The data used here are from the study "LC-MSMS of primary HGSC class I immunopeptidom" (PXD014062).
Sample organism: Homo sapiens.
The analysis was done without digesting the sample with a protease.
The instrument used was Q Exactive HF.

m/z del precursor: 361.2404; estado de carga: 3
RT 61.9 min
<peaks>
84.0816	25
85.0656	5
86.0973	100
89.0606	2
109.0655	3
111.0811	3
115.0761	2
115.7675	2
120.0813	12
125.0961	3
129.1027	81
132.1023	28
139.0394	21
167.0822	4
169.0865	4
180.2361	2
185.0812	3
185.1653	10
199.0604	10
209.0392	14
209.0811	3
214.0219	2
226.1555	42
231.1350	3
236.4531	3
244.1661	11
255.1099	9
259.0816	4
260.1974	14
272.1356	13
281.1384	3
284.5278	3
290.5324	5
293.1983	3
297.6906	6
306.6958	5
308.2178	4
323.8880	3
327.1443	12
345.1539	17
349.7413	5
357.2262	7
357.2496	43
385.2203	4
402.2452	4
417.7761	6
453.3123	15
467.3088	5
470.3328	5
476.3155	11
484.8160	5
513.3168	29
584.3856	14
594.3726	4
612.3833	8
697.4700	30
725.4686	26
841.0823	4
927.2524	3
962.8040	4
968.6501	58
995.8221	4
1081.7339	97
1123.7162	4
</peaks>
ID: DRLKVIPKL (0.99)
Modified residues: none
Error: -2.3 ppm
Explained intensity: 43%
Source protein: Ribonuclease P protein subunit p29 (POP4, O95707)
Species: Homo sapiens
Fragment assignments:
| m/z | ion |
|---|---|
| 84.0816 | imm K-NH3 |
| 86.0973 | imm L/I |
| 132.1023 | y1+ |
| 255.1099 | b2-NH3+ |
| 260.1974 | y2+ |
| 272.1356 | b2+ |
| 297.6906 | b5-H2O++ |
| 306.6958 | b5++ |
| 357.2262 | a3+ |
| 357.2496 | y3+ |
| 385.2203 | b3+ |
| 453.3123 | y4-NH3+ |
| 470.3328 | y4+ |
| 513.3168 | b4+ |
| 584.3856 | a5+ |
| 594.3726 | b5-H2O+ |
| 612.3833 | b5+ |
| 697.4700 | a6+ |
| 725.4686 | b6+ |